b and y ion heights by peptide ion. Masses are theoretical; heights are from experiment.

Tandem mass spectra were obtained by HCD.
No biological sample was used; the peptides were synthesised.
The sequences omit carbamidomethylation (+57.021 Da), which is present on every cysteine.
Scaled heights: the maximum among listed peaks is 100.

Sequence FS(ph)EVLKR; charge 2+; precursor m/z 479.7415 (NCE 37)
175.1190 = 95 y1
258.1868 = 19 y4(2+)
303.2139 = 40 y2
315.0740 = 1 b2
322.7081 = 1 y5(2+)
416.2980 = 100 y3
515.3664 = 85 y4
644.4090 = 16 y5

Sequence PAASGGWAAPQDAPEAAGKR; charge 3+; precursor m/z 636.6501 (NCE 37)
169.0972 = 20 b2
175.1190 = 16 y1
240.1343 = 14 b3
303.2139 = 2 y2
327.1663 = 10 b4
360.2354 = 6 y3
364.7061 = 22 y7(2+)
384.1878 = 6 b5
400.2247 = 4 y8(2+)
431.2725 = 8 y4
441.2092 = 9 b6
502.3096 = 28 y5
521.7675 = 3 y10(2+)
570.2938 = 26 y11(2+)
605.8124 = 2 y12(2+)
627.2885 = 20 b7
631.3522 = 17 y6
641.3309 = 2 y13(2+)
698.3256 = 28 b8
728.4050 = 100 y7
769.3628 = 26 b9
799.4421 = 44 y8
914.4690 = 43 y9
1042.5276 = 13 y10
1109.5011 = 2 b12
1139.5803 = 45 y11
1210.6174 = 5 y12
1281.6545 = 3 y13

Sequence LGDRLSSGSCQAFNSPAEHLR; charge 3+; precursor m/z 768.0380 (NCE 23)
171.1128 = 10 b2
175.1190 = 19 y1
288.2030 = 10 y2
361.7008 = 40 y6(2+)
405.2169 = 29 y7(2+)
425.2619 = 19 y3
462.2383 = 19 y8(2+)
517.2402 = 7 b10(2+)
535.7725 = 48 y9(2+)
554.3045 = 7 y4
555.3250 = 12 b5
571.2911 = 21 y10(2+)
581.2695 = 50 b11(2+)
616.7880 = 81 b12(2+)
625.3416 = 7 y5
635.3204 = 12 y11(2+)
690.3223 = 33 b13(2+)
715.3357 = 7 y12(2+)
722.3944 = 100 y6
747.3437 = 60 b14(2+)
758.8517 = 69 y13(2+)
786.4105 = 7 b8
787.3624 = 5 y14(2+)
790.8597 = 43 b15(2+)
809.4265 = 55 y7
873.4424 = 21 b9
923.4694 = 90 y8
939.4260 = 7 b18(2+)
1007.9554 = 14 b19(2+)
1033.4731 = 17 b10
1064.4974 = 21 b20(2+)
1070.5377 = 64 y9
1141.5748 = 31 y10
1161.5317 = 12 b11
1232.5688 = 26 b12
1493.6802 = 7 b14
1580.7122 = 7 b15

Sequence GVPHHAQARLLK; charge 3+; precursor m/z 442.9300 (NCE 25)
147.1128 = 2 y1
157.0972 = 9 b2
400.2610 = 2 y7(2+)
468.7905 = 14 y8(2+)
537.3199 = 9 y9(2+)
585.8464 = 100 y10(2+)
590.8385 = 1 b11(2+)
728.4777 = 1 y6
799.5148 = 3 y7
936.5737 = 5 y8

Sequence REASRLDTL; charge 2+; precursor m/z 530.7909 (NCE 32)
132.1019 = 8 y1
233.1496 = 5 y2
300.6642 = 5 b5(2+)
414.7198 = 100 b7(2+)
465.2436 = 8 b8(2+)
775.4308 = 8 y7
904.4734 = 8 y8

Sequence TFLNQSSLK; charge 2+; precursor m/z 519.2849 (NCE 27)
147.1128 = 3 y1
249.1234 = 44 b2
260.1969 = 2 y2
347.2289 = 3 y3
362.2074 = 4 b3
395.2269 = 5 y7(2+)
434.2609 = 7 y4
468.7611 = 8 y8(2+)
562.3195 = 7 y5
676.3624 = 42 y6
789.4465 = 100 y7
936.5149 = 5 y8